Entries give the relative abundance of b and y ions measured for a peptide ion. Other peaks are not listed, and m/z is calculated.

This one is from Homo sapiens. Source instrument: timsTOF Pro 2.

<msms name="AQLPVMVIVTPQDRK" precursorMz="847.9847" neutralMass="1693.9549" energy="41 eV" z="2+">
<mz>303.214 313.187 640.349 643.352 744.400 843.468 956.552 1055.621 1186.661 1382.782</mz>
<intensity>58 100 50 32 27 67 25 55 77 25</intensity>
<assignment>"y(2)" "b(3)" "b(6)" "y(5)" "y(6)" "y(7)" "y(8)" "y(9)" "y(10)" "y(12)"</assignment>
</msms>

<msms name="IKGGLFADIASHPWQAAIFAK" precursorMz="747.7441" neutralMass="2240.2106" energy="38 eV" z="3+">
<mz>218.150 242.186 356.229 365.218 467.761 469.313 478.302 516.287 549.340 584.817 616.382 620.377 628.333 747.399 748.435 777.907 802.446 813.425 846.946 882.465 915.530 934.515 943.502 986.567 1000.523 1031.567 1064.571 1073.599 1210.658 1255.658 1326.695</mz>
<intensity>54 68 44 66 12 44 55 74 94 24 27 27 46 73 12 29 31 30 93 60 58 11 25 56 100 12 56 24 11 11 11</intensity>
<assignment>"y(2)" "b(2)" "b(4)" "y(3)" "y(8)^2+" "b(5)" "y(4)" "y(9)^2+" "y(5)" "y(10)^2+" "b(6)" "y(6)" "y(11)^2+" "b(14)^2+" "y(7)" "y(14)^2+" "b(8)" "y(15)^2+" "b(16)^2+" "b(17)^2+" "b(9)" "y(8)" "y(17)^2+" "b(10)" "y(19)^2+" "y(9)" "y(20)^2+" "b(11)" "b(12)" "y(11)" "y(12)"</assignment>
</msms>

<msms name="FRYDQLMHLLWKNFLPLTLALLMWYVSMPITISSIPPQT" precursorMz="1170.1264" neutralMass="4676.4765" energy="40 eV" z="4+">
<mz>345.177 442.230 729.378 1003.527 1153.646 1633.851</mz>
<intensity>38 100 32 66 42 100</intensity>
<assignment>"y(3)" "y(4)" "y(7)" "b(15)^2+" "y(11)" "y(15)"</assignment>
</msms>

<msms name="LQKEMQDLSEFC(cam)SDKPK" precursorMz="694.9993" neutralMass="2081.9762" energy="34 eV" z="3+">
<mz>242.150 367.679 370.245 372.261 437.210 441.213 487.287 499.287 549.250 574.320 675.324 734.350 758.387 792.855 857.377 873.413 881.419 921.424 985.453 986.498 1010.461 1097.493 1210.577 1325.604 1453.663</mz>
<intensity>49 43 37 58 51 100 30 40 43 53 28 47 21 92 10 43 36 41 34 10 30 42 23 47 26</intensity>
<assignment>"b(2)" "y(6)^2+" "b(3)" "y(3)" "b(7)^2+" "y(7)^2+" "y(4)" "b(4)" "y(9)^2+" "y(5)" "b(11)^2+" "y(6)" "b(6)" "y(13)^2+" "y(14)^2+" "b(7)" "y(7)" "y(15)^2+" "y(16)^2+" "b(8)" "y(8)" "y(9)" "y(10)" "y(11)" "y(12)"</assignment>
</msms>

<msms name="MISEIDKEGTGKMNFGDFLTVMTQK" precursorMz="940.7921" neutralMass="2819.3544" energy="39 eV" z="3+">
<mz>376.219 461.206 507.260 574.291 606.328 645.324 689.317 707.376 710.844 817.412 869.911 927.424 937.961 946.455 967.528 1003.477 1066.529 1082.555 1157.558 1180.585 1286.645 1289.641</mz>
<intensity>56 15 15 20 52 100 71 33 15 76 32 39 42 33 36 92 15 64 30 53 15 42</intensity>
<assignment>"y(3)" "b(4)" "y(4)" "b(5)" "y(5)" "b(12)^2+" "b(6)" "y(6)" "b(13)^2+" "b(7)" "b(16)^2+" "b(17)^2+" "y(17)^2+" "b(8)" "y(8)" "b(9)" "y(19)^2+" "y(9)" "b(21)^2+" "y(21)^2+" "y(11)" "b(12)"</assignment>
</msms>

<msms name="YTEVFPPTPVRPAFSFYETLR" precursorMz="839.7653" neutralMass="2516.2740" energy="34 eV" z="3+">
<mz>265.118 389.251 394.161 493.229 640.298 644.340 737.350 791.922 890.973 939.499 1013.033 1062.568 1127.089</mz>
<intensity>52 29 29 52 68 32 27 38 57 100 60 57 29</intensity>
<assignment>"b(2)" "y(3)" "b(3)" "b(4)" "b(5)" "b(11)^2+" "b(6)" "y(13)^2+" "y(15)^2+" "y(16)^2+" "y(17)^2+" "y(18)^2+" "y(19)^2+"</assignment>
</msms>